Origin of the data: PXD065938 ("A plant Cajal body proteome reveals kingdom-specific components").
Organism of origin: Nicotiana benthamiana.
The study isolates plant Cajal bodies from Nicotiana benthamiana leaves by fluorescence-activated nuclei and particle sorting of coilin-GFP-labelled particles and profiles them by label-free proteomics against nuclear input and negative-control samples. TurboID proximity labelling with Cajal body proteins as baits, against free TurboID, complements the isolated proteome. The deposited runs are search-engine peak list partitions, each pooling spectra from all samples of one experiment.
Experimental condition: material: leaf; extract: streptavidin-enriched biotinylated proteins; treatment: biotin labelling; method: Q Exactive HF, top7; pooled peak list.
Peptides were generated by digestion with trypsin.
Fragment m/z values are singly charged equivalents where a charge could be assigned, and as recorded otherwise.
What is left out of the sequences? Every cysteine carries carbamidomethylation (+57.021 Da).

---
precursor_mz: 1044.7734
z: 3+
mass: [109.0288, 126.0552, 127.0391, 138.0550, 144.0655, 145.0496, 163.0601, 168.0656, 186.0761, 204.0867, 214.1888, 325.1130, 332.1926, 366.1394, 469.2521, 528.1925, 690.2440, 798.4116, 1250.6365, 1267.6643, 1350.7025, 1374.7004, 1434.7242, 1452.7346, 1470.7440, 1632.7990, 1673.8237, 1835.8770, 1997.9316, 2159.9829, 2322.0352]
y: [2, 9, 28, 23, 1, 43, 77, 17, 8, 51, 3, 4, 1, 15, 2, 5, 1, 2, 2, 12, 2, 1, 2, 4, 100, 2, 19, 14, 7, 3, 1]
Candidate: ILN(+1864.63)ESELHGQK (high, 90%)
PTMs: an N-glycan of composition HexNAc2Hex9 on N3 | Formula: C124H206N18O74 | Bonds covered: 3 of 10 | Source protein: Peptide-N4-(N-acetyl-beta- glucosaminyl)asparagine amidase A-like (LOC104220039, A0A1U7W3D8) | Location: 219-229
Explained peaks:
* 138.06 = HexNAc fragment
* 144.07 = HexNAc fragment
* 168.07 = HexNAc-2H2O
* 186.08 = HexNAc-H2O
* 204.09 = HexNAc
* 332.19 = y3
* 366.14 = HexHexNAc
* 469.25 = y4
* 528.19 = Hex2HexNAc
* 798.41 = y7
* 1267.66 = Y0
* 1470.74 = Y1
* 1673.82 = Y2
* 1835.88 = Y3
* 1997.93 = Y4
* 2159.98 = Y5